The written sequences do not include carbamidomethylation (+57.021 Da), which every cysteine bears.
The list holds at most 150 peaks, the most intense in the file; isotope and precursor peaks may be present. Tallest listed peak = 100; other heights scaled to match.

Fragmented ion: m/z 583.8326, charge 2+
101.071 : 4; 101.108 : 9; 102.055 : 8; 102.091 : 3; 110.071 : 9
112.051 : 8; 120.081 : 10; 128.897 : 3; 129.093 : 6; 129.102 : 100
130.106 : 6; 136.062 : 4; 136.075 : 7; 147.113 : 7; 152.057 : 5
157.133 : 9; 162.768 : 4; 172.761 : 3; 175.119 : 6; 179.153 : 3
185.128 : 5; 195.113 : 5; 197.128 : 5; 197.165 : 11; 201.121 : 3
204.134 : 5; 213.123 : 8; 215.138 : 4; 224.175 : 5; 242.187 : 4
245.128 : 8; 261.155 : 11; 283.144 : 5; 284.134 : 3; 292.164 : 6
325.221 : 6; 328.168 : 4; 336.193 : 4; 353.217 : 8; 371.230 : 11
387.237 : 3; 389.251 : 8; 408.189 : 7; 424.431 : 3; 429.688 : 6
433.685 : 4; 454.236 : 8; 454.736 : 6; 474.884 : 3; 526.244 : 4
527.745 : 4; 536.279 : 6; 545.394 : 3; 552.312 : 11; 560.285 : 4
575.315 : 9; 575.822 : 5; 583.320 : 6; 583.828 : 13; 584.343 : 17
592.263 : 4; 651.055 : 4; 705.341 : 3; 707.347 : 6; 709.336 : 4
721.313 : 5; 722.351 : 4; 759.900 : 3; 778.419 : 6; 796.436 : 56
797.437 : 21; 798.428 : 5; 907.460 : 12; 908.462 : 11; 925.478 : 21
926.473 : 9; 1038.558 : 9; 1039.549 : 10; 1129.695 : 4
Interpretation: KIEPFYKGGK
Conf.: almost certain
PTMs: none
Mass error: +0.9 ppm
Intensity explained: 60%
Bond coverage: 8 of 9
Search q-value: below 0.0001
From protein: Transducin beta-like protein 3 (TBL3, Q12788)
Position in protein: 20-29
Organism: Homo sapiens
Precursor neutral mass: 1165.651 Da
Assignments: y1-H2O+ 129.102 | y7+ 796.436 | y8+ 925.478 | y7+ M+1 797.437 | prec++ 583.828 | y8-H2O+ 907.460 | y3+ 261.155 | y5+ 552.312 | y8-H2O+ M+1 908.462 | b3+ 371.230 | Imm-F 120.081 | a1+ 101.108 | y8+ M+1 926.473 | y9+ 1038.558 | prec-NH3++ 575.315 | y4+ 389.251 | b3-H2O+ 353.217 | Imm-E 102.055 | y8-H2O++ 454.236 | Imm-Y 136.075 | internal-PFY 408.189 | y1+ 147.113 | y1-H2O+ M+1 130.106 | b6+ 778.419 | y8-H2O++ M+1 454.736 | y2+ 204.134 | b2-H2O+ 224.175 | b2+ 242.187

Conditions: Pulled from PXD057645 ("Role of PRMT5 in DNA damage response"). Species sampled: Homo sapiens. Recorded for this sample: treatment: untreated. The protein sample was treated with trypsin for digestion. The peptide ions were fragmented by HCD; the mass spectrometer was Orbitrap Exploris 240.